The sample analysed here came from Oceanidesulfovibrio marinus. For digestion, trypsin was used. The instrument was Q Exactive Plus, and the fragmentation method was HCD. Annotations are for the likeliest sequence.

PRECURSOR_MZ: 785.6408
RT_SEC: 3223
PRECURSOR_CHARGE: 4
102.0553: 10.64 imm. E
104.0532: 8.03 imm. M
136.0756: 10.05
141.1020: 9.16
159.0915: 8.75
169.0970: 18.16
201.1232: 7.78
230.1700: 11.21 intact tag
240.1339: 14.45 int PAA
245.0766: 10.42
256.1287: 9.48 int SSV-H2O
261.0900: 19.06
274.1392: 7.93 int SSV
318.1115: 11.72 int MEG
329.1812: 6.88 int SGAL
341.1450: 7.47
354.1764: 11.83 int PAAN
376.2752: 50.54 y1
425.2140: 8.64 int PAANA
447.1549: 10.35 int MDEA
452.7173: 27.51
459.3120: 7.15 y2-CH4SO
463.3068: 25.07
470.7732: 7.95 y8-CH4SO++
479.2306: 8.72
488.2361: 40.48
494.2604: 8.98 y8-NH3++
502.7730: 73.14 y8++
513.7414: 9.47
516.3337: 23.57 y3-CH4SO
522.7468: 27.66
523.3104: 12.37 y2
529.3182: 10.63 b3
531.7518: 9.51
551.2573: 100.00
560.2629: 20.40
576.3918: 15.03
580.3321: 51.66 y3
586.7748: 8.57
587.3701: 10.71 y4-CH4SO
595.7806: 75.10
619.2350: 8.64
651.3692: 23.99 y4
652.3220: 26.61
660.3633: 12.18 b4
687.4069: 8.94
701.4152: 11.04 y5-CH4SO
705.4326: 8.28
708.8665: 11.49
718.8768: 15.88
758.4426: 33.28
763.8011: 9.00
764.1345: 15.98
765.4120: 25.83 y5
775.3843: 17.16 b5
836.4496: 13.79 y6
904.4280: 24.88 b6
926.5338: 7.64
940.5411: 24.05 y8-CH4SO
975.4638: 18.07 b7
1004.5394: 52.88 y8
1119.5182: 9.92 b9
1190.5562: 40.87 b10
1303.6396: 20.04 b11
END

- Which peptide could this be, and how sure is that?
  {"[TMT6plex]-ALDMDEASGALISSVMEGEPAANAGM[Oxidation]K[TMT6plex]": 0.99}

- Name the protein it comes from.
  Probable periplasmic serine endoprotease DegP-like (DQK91_06545, A0A6P1ZJX4), residues 300 to 326.

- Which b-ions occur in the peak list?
  b3, b4, b5, b6, b7, b9, b10 and b11.

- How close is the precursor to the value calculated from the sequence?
  From the calculated m/z, 785.6395, an error of +1.7 ppm follows.

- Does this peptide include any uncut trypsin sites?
  Count: 0.